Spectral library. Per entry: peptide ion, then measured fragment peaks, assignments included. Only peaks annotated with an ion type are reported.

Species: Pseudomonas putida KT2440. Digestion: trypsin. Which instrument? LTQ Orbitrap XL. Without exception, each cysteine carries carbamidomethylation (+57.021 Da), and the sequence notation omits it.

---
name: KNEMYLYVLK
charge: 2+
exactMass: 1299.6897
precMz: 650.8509
msms:
- [101.107, 7, "a1"]
- [129.102, 100, "y1-H2O"]
- [130.086, 18, "y1-NH3"]
- [136.075, 25, "Imm-Y"]
- [147.113, 42, "y1"]
- [226.118, 5, "b2-NH3"]
- [244.092, 4, "internal NE"]
- [260.197, 33, "y2"]
- [359.265, 7, "y3"]
- [522.324, 8, "y4"]
- [642.341, 13, "precursor-NH3++"]
- [779.368, 12, "b6"]
- [798.474, 7, "y6"]
- [929.510, 5, "y7"]
- [942.436, 13, "b7"]
- [1041.509, 13, "b8"]
- [1058.552, 13, "y8"]
- [1172.601, 27, "y9"]
Probability: 99%

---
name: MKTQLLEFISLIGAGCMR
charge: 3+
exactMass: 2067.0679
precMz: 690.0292
msms:
- [175.119, 5, "y1"]
- [201.123, 5, "internal IS"]
- [243.131, 1, "internal LE"]
- [523.211, 17, "y4"]
- [594.247, 17, "y5"]
- [651.267, 100, "y6"]
- [764.353, 29, "y7"]
- [844.456, 3, "b7"]
- [877.434, 2, "y8"]
- [964.469, 11, "y9"]
- [991.527, 6, "b8"]
- [1173.639, 6, "b10-H2O"]
- [1174.623, 3, "b10-NH3"]
- [1191.645, 3, "b10"]
Probability: 99%